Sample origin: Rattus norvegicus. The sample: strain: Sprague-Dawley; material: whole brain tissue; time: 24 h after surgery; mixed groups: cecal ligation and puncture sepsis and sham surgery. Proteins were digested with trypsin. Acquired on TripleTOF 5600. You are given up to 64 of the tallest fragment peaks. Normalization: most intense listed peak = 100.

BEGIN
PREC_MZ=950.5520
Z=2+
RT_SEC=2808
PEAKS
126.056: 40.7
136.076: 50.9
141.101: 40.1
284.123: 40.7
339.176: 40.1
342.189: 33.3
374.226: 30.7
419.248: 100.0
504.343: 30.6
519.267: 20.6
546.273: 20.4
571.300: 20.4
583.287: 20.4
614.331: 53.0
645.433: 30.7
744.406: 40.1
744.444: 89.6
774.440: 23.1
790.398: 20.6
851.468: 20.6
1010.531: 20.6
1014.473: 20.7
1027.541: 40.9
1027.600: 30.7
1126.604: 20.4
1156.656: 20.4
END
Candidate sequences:
* (itraq8)-NLLEVPADLPPYVR (confidence 90%)
Modified residues: an iTRAQ 8-plex tag on the N-terminus; Calculated monoisotopic mass: 1899.0773 Da; Precursor mass error: +6.4 ppm; Matched intensity: 54%; Bonds covered: 5 of 13; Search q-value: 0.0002; Source protein: Trophoblast glycoprotein (Tpbg, Q5PQV5); Protein positions: 81-94; Observed mass: 1899.089 Da; Residues whose order the peaks leave open: P6-D8, L9-R14
Fragment ions: 136.08 imm(Y), 284.12 int PAD, 419.25 b1, 504.34 a2, 614.33 y5-NH3, 645.43 b3, 744.44 y6, 1010.53 y9-NH3, 1027.54 y9, 1126.60 y10, 1156.66 b8